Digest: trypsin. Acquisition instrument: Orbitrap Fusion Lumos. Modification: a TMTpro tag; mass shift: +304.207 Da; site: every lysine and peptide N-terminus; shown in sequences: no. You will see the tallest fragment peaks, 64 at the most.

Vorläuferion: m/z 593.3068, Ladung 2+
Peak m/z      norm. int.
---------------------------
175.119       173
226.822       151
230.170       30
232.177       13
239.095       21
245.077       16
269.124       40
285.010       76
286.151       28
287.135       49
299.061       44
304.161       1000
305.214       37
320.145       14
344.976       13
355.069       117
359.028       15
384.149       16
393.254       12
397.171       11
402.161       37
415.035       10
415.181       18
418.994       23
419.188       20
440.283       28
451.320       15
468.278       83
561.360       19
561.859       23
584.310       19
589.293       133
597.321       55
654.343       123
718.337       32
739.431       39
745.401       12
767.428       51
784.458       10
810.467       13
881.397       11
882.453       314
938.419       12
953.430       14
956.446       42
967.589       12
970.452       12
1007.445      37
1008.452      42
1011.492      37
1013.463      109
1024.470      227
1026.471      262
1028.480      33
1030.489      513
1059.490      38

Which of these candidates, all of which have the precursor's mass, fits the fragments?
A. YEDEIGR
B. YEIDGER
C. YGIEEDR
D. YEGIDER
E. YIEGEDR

The answer is YEGIDER, option D. Looking at matched b and y ions, we get 6 for A, 8 for B, 6 for C, 11 for D and 6 for E.

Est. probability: 0.99
Identified fragments: y(1) (175.12), DE internal (245.08), y(2)-H2O (286.15), y(2)-NH3 (287.14), y(2) (304.16), intact tag (305.21), y(3)-NH3 (402.16), EGID internal (415.18), y(3) (419.19), a(1) (440.28), b(1) (468.28), y(5) (589.29), b(2) (597.32), b(3) (654.34), y(6) (718.34), a(4) (739.43), b(4) (767.43), b(5) (882.45), b(6) (1011.49)